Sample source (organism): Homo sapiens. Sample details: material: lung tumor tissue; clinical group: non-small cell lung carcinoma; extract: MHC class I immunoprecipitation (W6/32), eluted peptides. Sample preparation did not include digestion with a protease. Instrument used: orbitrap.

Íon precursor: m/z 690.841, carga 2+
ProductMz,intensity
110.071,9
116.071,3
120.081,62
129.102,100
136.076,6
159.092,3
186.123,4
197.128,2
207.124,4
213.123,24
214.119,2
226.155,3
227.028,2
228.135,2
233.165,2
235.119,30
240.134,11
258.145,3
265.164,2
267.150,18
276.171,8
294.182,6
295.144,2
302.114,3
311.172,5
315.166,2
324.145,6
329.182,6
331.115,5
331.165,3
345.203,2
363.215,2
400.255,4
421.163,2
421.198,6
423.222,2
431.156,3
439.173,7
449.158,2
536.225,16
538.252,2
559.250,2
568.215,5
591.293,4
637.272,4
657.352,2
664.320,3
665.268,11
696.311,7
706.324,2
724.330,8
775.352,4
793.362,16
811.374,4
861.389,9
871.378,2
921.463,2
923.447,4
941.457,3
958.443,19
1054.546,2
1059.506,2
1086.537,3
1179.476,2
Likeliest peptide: FFKPHWDEKF, high, 99%
Mods: none; Molecular formula: C70H89N15O15; Monoisotopic mass: 1379.6663 Da; Share of listed intensity explained: 42%; Protein: Serpin H1 (SERPINH1, P50454); Residues: 205-214; Species: Homo sapiens; Measured neutral mass: 1379.667 Da; Order not shown by the fragments: K3-P4, K9-F10
Peaks accounted for:
mz,ion
120.08,imm F
267.15,a2
793.36,PHWDEK internal
536.23,PHWD internal
665.27,PHWDE internal
861.39,y6
110.07,imm H
724.33,y5
276.17,y2-18
439.17,HWD internal
294.18,y2
421.20,PHW internal
329.18,b5(2+)
568.22,HWDE internal
431.16,WDE internal
159.09,imm W
1086.54,y8
423.22,y3
363.22,KPH internal
559.25,WDEK internal
538.25,y4
657.35,b5
295.14,b2
706.32,y5-18